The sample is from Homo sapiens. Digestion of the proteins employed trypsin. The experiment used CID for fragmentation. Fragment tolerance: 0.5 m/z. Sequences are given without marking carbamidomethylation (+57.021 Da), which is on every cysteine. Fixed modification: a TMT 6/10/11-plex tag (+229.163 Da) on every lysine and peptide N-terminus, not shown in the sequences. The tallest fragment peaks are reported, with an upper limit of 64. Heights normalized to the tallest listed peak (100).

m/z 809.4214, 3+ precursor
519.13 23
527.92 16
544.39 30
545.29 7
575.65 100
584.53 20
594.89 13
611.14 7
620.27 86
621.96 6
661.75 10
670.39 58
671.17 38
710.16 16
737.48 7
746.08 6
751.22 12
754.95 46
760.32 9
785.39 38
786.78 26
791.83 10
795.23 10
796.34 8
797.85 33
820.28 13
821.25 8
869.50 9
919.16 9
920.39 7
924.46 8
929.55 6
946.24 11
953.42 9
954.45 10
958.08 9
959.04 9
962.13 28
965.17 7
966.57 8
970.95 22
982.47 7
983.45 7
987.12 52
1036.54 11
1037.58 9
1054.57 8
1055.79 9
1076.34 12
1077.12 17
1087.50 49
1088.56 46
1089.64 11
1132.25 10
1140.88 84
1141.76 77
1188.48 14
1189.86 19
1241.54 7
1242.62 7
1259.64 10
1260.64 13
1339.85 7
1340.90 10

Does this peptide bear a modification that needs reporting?
Modifications to report: none.

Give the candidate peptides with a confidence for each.
IIEEAPATIATPAVFEHMEQ (prob. 0.99)

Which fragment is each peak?
y4 or y9^2+ 544.39, y10^2+ 594.89, b10^2+ 620.27, b11^2+ 670.39, b12-H2O^2+ 710.16, y13^2+ 737.48, b5 785.39, b14-H2O^2+ 795.23, y6 820.28, y6 13C 821.25, y7 919.16, b7 953.42, b8-H2O 1036.54, b8 1054.57, b18^2+ 1076.34, y9 1087.50, b19^2+ 1140.88, y10 1188.48, y11-H2O 1241.54, y11-H2O 13C 1242.62, y11 1259.64, b11 1339.85

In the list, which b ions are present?
b5, b7, b8, b10, b11, b18 and b19.